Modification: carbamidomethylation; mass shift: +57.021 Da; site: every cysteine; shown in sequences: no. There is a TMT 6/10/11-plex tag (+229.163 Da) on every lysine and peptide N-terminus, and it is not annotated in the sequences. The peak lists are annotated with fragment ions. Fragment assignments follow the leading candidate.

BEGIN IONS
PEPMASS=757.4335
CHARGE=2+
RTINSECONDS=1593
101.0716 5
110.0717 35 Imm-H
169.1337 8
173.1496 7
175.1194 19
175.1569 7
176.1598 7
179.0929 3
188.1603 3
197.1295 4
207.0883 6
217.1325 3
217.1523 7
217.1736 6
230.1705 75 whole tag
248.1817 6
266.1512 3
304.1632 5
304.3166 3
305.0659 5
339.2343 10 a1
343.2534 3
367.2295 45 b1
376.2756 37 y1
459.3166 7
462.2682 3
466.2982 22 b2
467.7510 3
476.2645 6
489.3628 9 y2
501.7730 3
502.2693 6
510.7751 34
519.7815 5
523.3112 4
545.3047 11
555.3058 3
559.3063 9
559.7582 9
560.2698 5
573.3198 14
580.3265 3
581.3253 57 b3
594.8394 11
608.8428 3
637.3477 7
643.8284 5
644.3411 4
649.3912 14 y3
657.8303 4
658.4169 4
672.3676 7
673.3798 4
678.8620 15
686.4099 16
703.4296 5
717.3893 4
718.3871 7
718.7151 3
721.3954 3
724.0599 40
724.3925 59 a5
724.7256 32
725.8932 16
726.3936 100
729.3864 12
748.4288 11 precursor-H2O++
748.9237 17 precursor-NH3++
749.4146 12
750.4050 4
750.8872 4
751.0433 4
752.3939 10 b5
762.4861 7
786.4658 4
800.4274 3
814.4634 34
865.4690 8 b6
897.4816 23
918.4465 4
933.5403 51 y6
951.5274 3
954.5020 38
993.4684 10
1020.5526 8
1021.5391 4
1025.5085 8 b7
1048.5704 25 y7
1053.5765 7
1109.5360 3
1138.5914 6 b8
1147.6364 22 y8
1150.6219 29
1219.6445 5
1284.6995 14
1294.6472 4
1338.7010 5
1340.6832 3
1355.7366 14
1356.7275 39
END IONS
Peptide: HVDGNLCIK
ID confidence: 99%
Modifications: only the fixed ones; Precursor mass error: +2.4 ppm; Cleavages seen: 7 of 8; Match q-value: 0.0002; Protein match: Signal recognition particle 9 kDa protein (Srp9, A6JGK9); Residues: 33-41; Taxon: Rattus norvegicus; Residues whose order the peaks leave open: G4-N5

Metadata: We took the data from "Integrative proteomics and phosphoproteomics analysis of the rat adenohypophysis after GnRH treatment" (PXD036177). Species of origin: Rattus norvegicus. Recorded for this sample: material: adenohypophysis; multiplexed conditions: negative control and GnRH (gonadorelin) treated. Protease for the digest: trypsin. Run on Q Exactive HF, fragmented with HCD.